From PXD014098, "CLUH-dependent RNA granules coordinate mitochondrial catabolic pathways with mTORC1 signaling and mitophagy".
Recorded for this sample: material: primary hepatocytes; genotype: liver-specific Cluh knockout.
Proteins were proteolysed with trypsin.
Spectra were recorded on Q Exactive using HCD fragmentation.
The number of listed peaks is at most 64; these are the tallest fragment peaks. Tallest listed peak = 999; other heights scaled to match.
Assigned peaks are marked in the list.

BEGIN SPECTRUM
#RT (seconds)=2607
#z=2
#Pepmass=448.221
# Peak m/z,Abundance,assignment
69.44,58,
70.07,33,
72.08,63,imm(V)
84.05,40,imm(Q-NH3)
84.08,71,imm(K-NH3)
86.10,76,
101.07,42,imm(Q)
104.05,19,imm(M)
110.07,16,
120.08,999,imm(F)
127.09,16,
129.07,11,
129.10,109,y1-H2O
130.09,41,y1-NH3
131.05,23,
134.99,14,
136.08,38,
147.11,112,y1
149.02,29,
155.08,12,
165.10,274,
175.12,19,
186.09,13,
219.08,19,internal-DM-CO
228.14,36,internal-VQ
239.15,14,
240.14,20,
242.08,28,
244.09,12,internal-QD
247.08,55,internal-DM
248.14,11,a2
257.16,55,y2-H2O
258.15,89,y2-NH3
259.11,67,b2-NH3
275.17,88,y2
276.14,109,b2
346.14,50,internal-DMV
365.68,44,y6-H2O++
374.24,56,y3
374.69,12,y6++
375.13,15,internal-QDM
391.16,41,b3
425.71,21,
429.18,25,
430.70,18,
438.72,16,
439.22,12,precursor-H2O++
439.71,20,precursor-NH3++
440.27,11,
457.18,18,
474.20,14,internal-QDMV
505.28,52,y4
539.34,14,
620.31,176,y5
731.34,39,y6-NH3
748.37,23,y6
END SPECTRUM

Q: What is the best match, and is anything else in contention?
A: FQDMVQK
Match confidence: 0.99

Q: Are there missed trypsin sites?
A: None.

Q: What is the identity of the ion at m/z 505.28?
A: It is y4 at m/z 505.28: the last 4 residues (MVQK), charge 1+.

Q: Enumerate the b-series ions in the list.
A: b2 and b3.

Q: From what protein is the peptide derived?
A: Tumor necrosis factor receptor superfamily member 6 (Fas, P25446), residues 302 to 308.